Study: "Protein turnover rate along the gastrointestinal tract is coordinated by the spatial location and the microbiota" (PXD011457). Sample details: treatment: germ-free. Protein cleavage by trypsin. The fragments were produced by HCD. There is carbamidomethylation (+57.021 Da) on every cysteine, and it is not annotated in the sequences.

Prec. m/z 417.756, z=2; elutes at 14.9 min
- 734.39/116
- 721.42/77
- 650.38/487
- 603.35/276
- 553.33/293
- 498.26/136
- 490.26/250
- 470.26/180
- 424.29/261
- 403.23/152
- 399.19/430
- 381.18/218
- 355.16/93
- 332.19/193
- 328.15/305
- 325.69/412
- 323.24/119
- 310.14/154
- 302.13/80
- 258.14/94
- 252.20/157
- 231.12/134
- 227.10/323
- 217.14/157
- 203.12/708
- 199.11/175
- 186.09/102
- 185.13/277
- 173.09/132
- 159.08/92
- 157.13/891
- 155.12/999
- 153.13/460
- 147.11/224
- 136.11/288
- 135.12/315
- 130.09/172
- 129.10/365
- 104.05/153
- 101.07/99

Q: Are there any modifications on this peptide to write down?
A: Yes. To report: a heavy SILAC label on K8.

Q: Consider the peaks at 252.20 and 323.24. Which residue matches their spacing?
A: It works out to 71.04, which fits alanine (A) (residue mass 71.04).

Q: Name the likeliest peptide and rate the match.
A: IAPETAVK(+6) (prob. 0.99)

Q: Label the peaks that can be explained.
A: 135.12 y1-H2O | 136.11 y1-NH3 | 153.13 y1 | 157.13 a2 | 185.13 b2 | 252.20 y2 | 302.13 int. ETA | 310.14 int. PET-H2O | 323.24 y3 | 325.69 y6++ | 328.15 int. PET | 399.19 int. APET | 424.29 y4 | 498.26 int. PETAV | 553.33 y5 | 650.38 y6 | 721.42 y7

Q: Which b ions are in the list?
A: b2.